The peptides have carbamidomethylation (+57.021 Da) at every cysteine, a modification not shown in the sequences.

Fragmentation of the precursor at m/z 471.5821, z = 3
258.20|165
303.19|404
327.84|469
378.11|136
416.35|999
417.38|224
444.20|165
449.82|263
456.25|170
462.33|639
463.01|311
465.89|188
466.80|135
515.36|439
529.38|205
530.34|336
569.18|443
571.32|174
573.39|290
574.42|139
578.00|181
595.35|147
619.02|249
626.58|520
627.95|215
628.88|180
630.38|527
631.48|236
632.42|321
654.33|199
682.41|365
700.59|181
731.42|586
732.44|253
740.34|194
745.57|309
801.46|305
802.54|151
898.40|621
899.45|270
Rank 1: SACHLLTDVLQR [99%]
Molecular formula: C59H101N19O19S
Calculated mass: 1411.7242 Da
Precursor error: +0.2 ppm
Share of listed intensity explained: 55%
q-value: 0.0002
Protein match: Transcription initiation factor TFIID subunit 3 (TAF3, Q5VWG9)
Taxon: Homo sapiens
Neutral mass: 1411.724 Da
Peptide ends: one end was not made by the enzyme
Stretches of unproven order: S1-A2, C3-H4, Q11-R12
Peak annotations:
258.20  y4(2+)
303.19  y2
416.35  y3
417.38  y3 iso1
449.82  b8(2+)
456.25  b4
465.89  prec-H2O(3+)
515.36  y4
569.18  b5
619.02  y10-H2O(2+)
627.95  y10(2+)
630.38  y5
631.48  y5 iso1
654.33  y11-H2O(2+) or a6
682.41  b6
731.42  y6
732.44  y6 iso1
898.40  b8
899.45  b8 iso1

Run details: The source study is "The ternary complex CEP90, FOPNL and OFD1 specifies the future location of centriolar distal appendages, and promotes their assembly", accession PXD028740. Sample organism: Homo sapiens. Enzyme: trypsin. Instrument = Orbitrap Fusion; fragmentation = CID. Expect fragment mass errors of up to 0.5 m/z.